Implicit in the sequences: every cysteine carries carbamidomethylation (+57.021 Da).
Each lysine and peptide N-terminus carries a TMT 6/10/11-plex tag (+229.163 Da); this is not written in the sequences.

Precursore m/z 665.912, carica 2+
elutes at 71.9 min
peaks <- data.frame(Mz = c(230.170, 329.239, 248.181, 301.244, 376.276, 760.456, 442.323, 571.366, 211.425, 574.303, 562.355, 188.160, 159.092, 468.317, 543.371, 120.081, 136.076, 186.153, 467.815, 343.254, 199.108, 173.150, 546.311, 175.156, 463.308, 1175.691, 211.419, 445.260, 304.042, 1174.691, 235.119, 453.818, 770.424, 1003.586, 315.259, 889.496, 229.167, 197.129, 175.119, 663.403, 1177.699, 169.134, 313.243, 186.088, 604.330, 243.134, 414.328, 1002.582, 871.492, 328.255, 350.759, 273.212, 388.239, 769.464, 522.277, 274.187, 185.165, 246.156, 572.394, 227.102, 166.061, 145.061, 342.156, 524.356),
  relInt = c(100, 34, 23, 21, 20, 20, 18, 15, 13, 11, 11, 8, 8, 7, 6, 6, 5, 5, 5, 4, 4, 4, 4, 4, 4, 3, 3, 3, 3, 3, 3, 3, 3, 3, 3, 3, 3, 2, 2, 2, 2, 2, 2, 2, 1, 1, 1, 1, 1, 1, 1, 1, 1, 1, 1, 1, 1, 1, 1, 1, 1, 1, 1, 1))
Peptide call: VLEPTWK (0.99)
Elemental formula: C58[13C]8H105N11[15N]2O15; Calculated monoisotopic mass: 1329.8062 Da; Backbone bonds with an ion: 6 of 6; Neutral mass: 1329.809 Da; Order taken from the database: none
Matched peaks:
159.092 → imm W
230.170 → whole tag
301.244 → a1
329.239 → b1
376.276 → y1
414.328 → a2
442.323 → b2
543.371 → a3
562.355 → y2
571.366 → b3
663.403 → y3
760.456 → y4
769.464 → b5
871.492 → y5-H2O
889.496 → y5
1002.582 → y6

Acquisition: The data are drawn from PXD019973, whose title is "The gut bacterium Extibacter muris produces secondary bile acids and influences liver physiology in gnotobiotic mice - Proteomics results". The sample is from Mus musculus. Mice were colonized from birth with the minimal microbiota Oligo-MM with or without Extibacter muris and fed a low-fat or high-fat diet for eight weeks. Liver proteomes were measured by TMT-labelled untargeted proteomics to assess the effect of E. muris colonization. Peptides were produced with trypsin as the protease. The mass spectrometer used for acquisition was Q Exactive HF.